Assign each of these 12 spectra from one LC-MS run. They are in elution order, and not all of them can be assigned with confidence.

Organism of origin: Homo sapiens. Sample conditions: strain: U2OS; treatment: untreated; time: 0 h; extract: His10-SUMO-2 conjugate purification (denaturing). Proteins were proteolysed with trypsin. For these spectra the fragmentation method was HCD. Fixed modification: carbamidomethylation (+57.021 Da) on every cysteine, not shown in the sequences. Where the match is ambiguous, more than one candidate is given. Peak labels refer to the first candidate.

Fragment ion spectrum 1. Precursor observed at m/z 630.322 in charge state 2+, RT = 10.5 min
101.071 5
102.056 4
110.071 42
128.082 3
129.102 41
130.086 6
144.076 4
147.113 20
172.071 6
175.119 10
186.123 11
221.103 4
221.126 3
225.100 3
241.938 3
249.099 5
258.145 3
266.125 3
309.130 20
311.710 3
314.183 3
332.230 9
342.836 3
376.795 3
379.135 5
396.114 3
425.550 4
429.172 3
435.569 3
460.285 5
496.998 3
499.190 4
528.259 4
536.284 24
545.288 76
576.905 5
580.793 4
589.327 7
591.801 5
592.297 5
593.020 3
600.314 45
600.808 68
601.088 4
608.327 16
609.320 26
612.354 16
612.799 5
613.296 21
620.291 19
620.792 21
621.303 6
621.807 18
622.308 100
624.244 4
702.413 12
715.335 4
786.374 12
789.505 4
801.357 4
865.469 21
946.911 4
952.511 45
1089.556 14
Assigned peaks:
ion	m/z
imm Q	101.071
imm E	102.056
imm H	110.071
y1-18	129.102
y1-17	130.086
y1	147.113
QGK internal	314.183
y3	332.230
y4	460.285
y9-18^2	536.284
y9^2	545.288
y5	589.327
parent-17^2	621.807
y6	702.413
y7	865.469
y8	952.511
y9	1089.556
Shortlist:
#1 (ac)-QHSYIEQGKK (secure)
Modified residues: acetylation on the N-terminus | Monoisotopic mass: 1258.6306 Da | Share of listed intensity explained: 41% | Backbone bonds with an ion: 8 of 9 | Protein: Transcriptional repressor CTCF (CTCF, P49711) | Species: Homo sapiens | Measured neutral mass: 1258.629 Da

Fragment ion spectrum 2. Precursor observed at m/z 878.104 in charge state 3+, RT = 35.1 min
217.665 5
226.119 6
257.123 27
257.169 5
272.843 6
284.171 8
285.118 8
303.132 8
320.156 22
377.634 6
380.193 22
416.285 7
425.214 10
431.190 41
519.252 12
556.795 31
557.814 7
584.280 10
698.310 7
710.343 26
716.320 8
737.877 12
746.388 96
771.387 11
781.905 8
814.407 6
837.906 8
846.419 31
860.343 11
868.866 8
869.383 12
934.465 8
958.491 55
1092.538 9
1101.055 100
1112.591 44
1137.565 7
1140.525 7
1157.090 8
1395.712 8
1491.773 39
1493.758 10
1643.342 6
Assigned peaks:
ion	m/z
QP internal	226.119
QQ internal	257.123
y2	284.171
b3-18	285.118
b3	303.132
PPGQ internal	380.193
PQQA internal	425.214
b4	431.190
y10^2	556.795
b7-18	698.310
b7	716.320
y14-17^2	737.877
y14^2	746.388
y15^2	781.905
y18^2	958.491
y21-17^2	1092.538
y21^2	1101.055
y10	1112.591
b11	1140.525
y14	1491.773
Shortlist:
#1 SSQQPSTPQQAPPGQPQQGTFVAHK selected as M+1 (probable)
Modified residues: none | Monoisotopic mass: 2630.2837 Da | Share of listed intensity explained: 69% | Backbone bonds with an ion: 7 of 24 | Protein: Zinc finger CCCH domain-containing protein 18 (ZC3H18, Q86VM9) | Species: Homo sapiens | Measured neutral mass: 2631.290 Da (M+1 peak)

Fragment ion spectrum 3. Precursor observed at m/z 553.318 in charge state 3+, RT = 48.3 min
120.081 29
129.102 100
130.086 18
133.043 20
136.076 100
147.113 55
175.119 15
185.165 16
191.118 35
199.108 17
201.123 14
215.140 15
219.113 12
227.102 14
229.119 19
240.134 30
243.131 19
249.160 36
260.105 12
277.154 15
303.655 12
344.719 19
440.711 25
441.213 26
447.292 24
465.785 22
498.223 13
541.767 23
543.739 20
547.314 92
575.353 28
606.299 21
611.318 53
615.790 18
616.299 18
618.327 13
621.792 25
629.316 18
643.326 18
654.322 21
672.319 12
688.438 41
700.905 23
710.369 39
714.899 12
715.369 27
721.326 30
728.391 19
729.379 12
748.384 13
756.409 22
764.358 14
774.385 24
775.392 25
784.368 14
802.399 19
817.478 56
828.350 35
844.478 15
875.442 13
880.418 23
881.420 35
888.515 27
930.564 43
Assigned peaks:
ion	m/z
y1-18	129.102
y1-17	130.086
y1	147.113
b2-18	240.134
y6^2	344.719
y4	447.292
y8^2	465.785
b4-18	498.223
parent-18^3	547.314
y5	575.353
b5	629.316
y6	688.438
y12^2	700.905
b6-18	710.369
b6	728.391
b13^2	756.409
y7	817.478
y8	930.564
Shortlist:
#1 EKEELVLELQTAKK (secure)
Modified residues: none | Monoisotopic mass: 1656.9298 Da | Share of listed intensity explained: 39% | Backbone bonds with an ion: 8 of 13 | Protein: Chromosome-associated kinesin KIF4A (KIF4A, O95239) | Species: Homo sapiens | Measured neutral mass: 1656.932 Da

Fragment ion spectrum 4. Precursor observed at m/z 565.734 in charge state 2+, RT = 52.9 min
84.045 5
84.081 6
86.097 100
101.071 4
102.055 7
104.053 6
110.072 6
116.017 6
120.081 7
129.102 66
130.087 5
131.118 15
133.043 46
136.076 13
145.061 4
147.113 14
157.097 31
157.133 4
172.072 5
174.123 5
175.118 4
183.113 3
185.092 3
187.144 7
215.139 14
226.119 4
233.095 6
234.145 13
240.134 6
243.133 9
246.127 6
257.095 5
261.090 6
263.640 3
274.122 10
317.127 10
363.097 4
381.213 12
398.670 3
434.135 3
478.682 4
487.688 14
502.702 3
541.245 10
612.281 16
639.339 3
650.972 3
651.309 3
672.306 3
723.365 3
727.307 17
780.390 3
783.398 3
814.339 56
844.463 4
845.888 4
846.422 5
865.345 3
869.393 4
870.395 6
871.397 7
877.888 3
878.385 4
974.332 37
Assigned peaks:
ion	m/z
imm K-17	84.081
imm L/I	86.097
imm F	120.081
a1	129.102
y1-17	130.087
imm C(cam)	133.043
y1	147.113
b1	157.097
y2	234.145
b2	317.127
CSD internal	363.097
y3	381.213
y7-18^2	398.670
CSDA internal	434.135
y8-18^2	478.682
y8^2	487.688
y4	541.245
y5	612.281
y6	727.307
y7	814.339
Shortlist:
#1 (carb)-LCSDACFSK (secure)
Modified residues: carbamylation on the N-terminus | Monoisotopic mass: 1129.4532 Da | Share of listed intensity explained: 62% | Backbone bonds with an ion: 8 of 8 | Measured neutral mass: 1129.453 Da

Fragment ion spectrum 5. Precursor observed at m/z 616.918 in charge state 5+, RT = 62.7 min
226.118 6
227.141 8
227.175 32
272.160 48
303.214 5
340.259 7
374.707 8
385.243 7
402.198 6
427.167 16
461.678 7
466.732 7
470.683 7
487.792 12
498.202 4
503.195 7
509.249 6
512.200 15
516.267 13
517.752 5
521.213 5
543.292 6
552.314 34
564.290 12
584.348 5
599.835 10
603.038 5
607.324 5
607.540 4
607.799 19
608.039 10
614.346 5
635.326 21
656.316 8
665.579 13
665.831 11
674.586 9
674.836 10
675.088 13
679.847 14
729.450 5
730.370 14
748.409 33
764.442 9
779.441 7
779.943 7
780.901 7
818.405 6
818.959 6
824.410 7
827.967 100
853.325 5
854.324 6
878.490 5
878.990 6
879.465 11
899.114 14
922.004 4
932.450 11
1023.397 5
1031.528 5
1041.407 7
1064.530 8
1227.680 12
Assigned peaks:
ion	m/z
b3	272.160
y2	303.214
b4	385.243
y14^3	552.314
y10^2	614.346
y13^2	779.441
y13^2 M+1	779.943
y14-18^2	818.959
y14^2	827.967
y15^2	878.490
y15^2 M+1	878.990
y24^3	899.114
y16^2	922.004
y10	1227.680
Shortlist:
#1 SALIPQHSAGCDSTPTTKPQWSLELARK selected as M+1 (probable)
Modified residues: only the fixed ones | Monoisotopic mass: 3078.5557 Da | Share of listed intensity explained: 35% | Backbone bonds with an ion: 8 of 27 | Protein: Transcription initiation factor TFIID subunit 2 (TAF2, Q6P1X5) | Species: Homo sapiens | Measured neutral mass: 3079.554 Da (M+1 peak)

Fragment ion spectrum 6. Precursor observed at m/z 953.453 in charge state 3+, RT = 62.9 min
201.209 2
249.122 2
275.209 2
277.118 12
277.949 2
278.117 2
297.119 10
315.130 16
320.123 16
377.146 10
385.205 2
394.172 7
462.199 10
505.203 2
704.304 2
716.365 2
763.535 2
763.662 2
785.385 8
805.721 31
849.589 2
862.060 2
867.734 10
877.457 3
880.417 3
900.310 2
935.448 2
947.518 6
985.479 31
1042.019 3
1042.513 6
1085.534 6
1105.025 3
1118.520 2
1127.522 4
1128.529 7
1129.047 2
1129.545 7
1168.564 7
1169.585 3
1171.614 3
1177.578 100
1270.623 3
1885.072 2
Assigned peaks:
ion	m/z
y2	275.209
EGQ-18 internal	297.119
EGQ internal	315.130
b2	320.123
b3	377.146
PSSL internal	385.205
b4	505.203
y16^2	880.417
y9	947.518
y18^2	985.479
y19^2	1042.019
y19^2 M+1	1042.513
y20^2	1085.534
y21^2	1129.047
y22-18^2	1168.564
y11	1171.614
y22^2	1177.578
Shortlist:
#1 (carb)-FEGQPSSLPLENETDSHPSSSNTVKK (probable)
Modified residues: carbamylation on the N-terminus | Monoisotopic mass: 2857.3366 Da | Share of listed intensity explained: 63% | Backbone bonds with an ion: 11 of 25 | Protein: Zinc finger protein 462 (ZNF462, Q96JM2) | Species: Homo sapiens | Measured neutral mass: 2857.337 Da

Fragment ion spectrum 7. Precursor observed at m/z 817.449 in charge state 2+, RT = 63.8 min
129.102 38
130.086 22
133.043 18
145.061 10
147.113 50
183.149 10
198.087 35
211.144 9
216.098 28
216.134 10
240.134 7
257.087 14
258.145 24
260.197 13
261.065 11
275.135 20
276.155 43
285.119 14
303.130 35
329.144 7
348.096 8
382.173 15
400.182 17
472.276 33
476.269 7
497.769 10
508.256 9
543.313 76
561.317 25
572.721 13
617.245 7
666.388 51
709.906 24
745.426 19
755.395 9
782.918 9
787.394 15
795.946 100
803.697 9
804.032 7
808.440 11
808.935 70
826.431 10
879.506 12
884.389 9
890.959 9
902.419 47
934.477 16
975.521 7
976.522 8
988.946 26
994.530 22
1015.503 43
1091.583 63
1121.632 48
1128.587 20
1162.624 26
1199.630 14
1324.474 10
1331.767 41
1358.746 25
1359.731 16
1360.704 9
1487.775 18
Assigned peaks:
ion	m/z
y1-18	129.102
y1-17	130.086
b1	145.061
y1	147.113
PL-28 internal	183.149
b2-18	198.087
PL internal	211.144
b2	216.098
y2-18	258.145
a3	275.135
y2	276.155
b3-18	285.119
b3	303.130
b4-18	382.173
b4	400.182
y4	472.276
y5	543.313
y10^2	561.317
y12^2	666.388
y13^2	709.906
y14^2	745.426
y7	755.395
parent-18^2	808.440
parent-17^2	808.935
b8	879.506
b10	1091.583
y10	1121.632
b11	1162.624
y12	1331.767
b13	1358.746
b14	1487.775
Shortlist:
#1 (carb)-TASPLPLRPDAPVEK (secure)
Modified residues: carbamylation on the N-terminus | Monoisotopic mass: 1632.8835 Da | Share of listed intensity explained: 63% | Backbone bonds with an ion: 10 of 14 | Protein: Chromodomain-helicase-DNA-binding protein 8 (CHD8, Q9HCK8) | Species: Homo sapiens | Measured neutral mass: 1632.883 Da

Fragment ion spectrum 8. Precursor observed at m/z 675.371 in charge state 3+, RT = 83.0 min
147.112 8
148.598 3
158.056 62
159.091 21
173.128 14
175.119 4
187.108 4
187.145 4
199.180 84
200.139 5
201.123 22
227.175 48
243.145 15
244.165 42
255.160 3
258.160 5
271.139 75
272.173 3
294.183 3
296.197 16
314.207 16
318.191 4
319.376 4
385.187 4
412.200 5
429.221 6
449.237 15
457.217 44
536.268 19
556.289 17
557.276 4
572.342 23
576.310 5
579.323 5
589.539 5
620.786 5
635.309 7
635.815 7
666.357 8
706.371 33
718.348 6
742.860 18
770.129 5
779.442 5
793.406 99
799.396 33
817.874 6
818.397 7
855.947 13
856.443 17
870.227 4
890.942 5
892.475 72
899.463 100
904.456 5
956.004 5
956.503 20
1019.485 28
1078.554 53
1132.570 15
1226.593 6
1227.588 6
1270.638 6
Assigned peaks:
ion	m/z
y1	147.112
a2	199.180
b2	227.175
b3-18	296.197
b3	314.207
y5	572.342
y11^2	635.309
y11^2 M+1	635.815
y13^2	742.860
y14^2	799.396
y15^2	855.947
y15^2 M+1	856.443
y16-17^2	890.942
y16^2	899.463
y8	904.456
y17^2	956.004
y9	1019.485
y10	1132.570
Shortlist:
#1 ILSILSQHIN(deam)SNMPQSLK (favoured)
#2 ILSILSQHINSN(deam)MPQSLK (outside chance)
Localization is not certain.
Protein: MAX gene-associated protein (MGA, Q8IWI9) | Species: Homo sapiens | Measured neutral mass: 2023.091 Da

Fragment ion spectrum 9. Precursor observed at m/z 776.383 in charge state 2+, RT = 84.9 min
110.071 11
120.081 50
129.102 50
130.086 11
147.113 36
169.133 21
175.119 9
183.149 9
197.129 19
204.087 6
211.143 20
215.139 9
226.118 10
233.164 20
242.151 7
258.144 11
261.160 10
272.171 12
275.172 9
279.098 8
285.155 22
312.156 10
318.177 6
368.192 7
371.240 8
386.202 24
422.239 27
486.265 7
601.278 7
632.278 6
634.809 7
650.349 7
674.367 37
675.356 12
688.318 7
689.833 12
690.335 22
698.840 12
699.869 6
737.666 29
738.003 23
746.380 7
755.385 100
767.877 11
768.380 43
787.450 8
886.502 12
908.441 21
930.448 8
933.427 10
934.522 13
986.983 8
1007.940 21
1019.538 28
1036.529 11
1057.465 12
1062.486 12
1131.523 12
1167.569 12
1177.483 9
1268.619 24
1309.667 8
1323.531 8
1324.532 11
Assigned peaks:
ion	m/z
imm F	120.081
y1-18	129.102
y1-17	130.086
y1	147.113
y2-17	258.144
y2	275.172
y3	422.239
y10^2	634.809
y5	650.349
y11-18^2	689.833
y11-17^2	690.335
y11^2	698.840
parent-17^2	767.877
y7	908.441
y8	1036.529
y9	1167.569
y10	1268.619
Shortlist:
#1 (ac)-LQTMKEELDFQK (probable)
Modified residues: acetylation on the N-terminus | Monoisotopic mass: 1550.7650 Da | Share of listed intensity explained: 32% | Backbone bonds with an ion: 9 of 11 | Protein: Prelamin-A/C (LMNA, P02545) | Species: Homo sapiens | Measured neutral mass: 1550.751 Da

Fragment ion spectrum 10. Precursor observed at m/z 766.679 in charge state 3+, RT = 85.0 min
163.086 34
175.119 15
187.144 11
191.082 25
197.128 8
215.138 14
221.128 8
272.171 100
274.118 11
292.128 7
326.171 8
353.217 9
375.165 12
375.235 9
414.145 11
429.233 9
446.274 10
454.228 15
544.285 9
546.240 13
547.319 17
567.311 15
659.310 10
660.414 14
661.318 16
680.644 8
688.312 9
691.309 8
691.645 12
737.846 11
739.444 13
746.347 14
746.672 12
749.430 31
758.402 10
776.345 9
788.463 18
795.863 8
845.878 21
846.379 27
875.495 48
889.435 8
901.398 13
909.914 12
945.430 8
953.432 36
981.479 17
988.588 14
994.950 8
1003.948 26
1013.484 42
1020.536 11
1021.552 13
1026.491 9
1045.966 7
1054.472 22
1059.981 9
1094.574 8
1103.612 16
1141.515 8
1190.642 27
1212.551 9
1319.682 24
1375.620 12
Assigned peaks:
ion	m/z
a1	163.086
y1	175.119
b1	191.082
b2-18	274.118
b2	292.128
b3-18	375.165
y4	661.318
y10^2	688.312
b6-18	691.309
y11^2	737.846
y5	776.345
y13^2	845.878
y13^2 M+1	846.379
y6	889.435
y14-17^2	901.398
y14^2	909.914
y15^2	953.432
y16-18^2	994.950
y16^2	1003.948
y7	1026.491
y17-17^2	1045.966
y17^2	1054.472
y8	1141.515
y9	1212.551
y10	1375.620
Shortlist:
#1 (carb)-FTTSQTDVYADHLDWHYR (secure)
Modified residues: carbamylation on the N-terminus | Monoisotopic mass: 2297.0138 Da | Share of listed intensity explained: 36% | Backbone bonds with an ion: 14 of 17 | Protein: Pre-mRNA cleavage complex 2 protein Pcf11 (PCF11, O94913) | Species: Homo sapiens | Measured neutral mass: 2297.015 Da

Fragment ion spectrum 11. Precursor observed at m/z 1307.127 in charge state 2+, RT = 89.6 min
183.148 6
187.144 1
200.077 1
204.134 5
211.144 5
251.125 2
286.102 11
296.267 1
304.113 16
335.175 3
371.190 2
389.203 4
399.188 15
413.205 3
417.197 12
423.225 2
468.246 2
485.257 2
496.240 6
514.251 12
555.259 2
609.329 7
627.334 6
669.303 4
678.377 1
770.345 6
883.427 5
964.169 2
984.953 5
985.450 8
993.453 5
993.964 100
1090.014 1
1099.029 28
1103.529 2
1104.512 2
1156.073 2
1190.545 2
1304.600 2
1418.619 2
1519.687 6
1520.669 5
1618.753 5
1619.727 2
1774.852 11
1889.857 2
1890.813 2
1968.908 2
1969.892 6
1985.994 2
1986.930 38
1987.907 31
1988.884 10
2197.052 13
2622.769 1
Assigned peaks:
ion	m/z
IP-28 internal	183.148
y2	204.134
IP internal	211.144
b3-18	286.102
b3	304.113
y3	335.175
N(deam)GVV internal	371.190
a4	389.203
b4-18	399.188
b4	417.197
PIPN(deam) internal	423.225
PN(deam)GVV internal	468.246
b5-18	496.240
b5	514.251
y5	555.259
b6-18	609.329
b6	627.334
y6	669.303
y7	770.345
y8	883.427
y19-18^2	984.953
y19-17^2	985.450
y19^2	993.964
y21-18^2	1090.014
y21^2	1099.029
y10	1103.529
y11	1190.545
y12	1304.600
y13	1418.619
y14	1519.687
y15	1618.753
y17	1774.852
y18	1889.857
y19-18	1968.908
y19-17	1969.892
y19	1986.930
y21	2197.052
Shortlist:
#1 SDTIPIPN(deam)GVVTNNSGYITNGYMGK (secure)
Modified residues: deamidation on N8 | Monoisotopic mass: 2612.2428 Da | Share of listed intensity explained: 83% | Backbone bonds with an ion: 18 of 24 | Protein: FMR1-interacting protein NUFIP2 (NUFIP2, Q7Z417) | Species: Homo sapiens | Measured neutral mass: 2612.239 Da

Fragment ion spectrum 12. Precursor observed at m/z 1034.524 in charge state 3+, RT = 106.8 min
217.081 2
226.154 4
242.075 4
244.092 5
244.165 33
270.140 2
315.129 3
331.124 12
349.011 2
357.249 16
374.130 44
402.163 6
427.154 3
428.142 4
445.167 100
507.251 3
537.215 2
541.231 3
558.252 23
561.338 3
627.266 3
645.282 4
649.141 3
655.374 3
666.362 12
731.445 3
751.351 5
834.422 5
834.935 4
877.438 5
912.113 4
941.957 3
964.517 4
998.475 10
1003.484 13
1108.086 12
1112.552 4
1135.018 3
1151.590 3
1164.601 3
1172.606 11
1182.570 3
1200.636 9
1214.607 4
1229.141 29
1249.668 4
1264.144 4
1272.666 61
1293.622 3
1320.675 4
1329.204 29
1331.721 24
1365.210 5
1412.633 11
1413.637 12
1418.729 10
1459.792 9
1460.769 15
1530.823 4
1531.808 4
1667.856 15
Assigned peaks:
ion	m/z
SE internal	217.081
y2-18	226.154
b2-18	242.075
EN internal	244.092
y2	244.165
ENA internal	315.129
SEN internal	331.124
y3	357.249
b3	374.130
b4-18	427.154
b4-17	428.142
b4	445.167
b5-17	541.231
b5	558.252
b6-18	627.266
b6	645.282
y12^2	666.362
y6	731.445
y18^2	964.517
y21^2	1108.086
y23^2	1200.636
y24^2	1229.141
y25-17^2	1264.144
y25^2	1272.666
y26-17^2	1320.675
y26^2	1329.204
y12	1331.721
y14	1459.792
y15	1530.823
y16	1667.856
Shortlist:
#1 (carb)-SENALSGGQSSLFIHAGAPTVSSENFILPK (probable)
Modified residues: carbamylation on the N-terminus | Monoisotopic mass: 3100.5465 Da | Share of listed intensity explained: 74% | Backbone bonds with an ion: 14 of 29 | Protein: Zinc finger protein 644 (ZNF644, Q9H582) | Species: Homo sapiens | Measured neutral mass: 3100.550 Da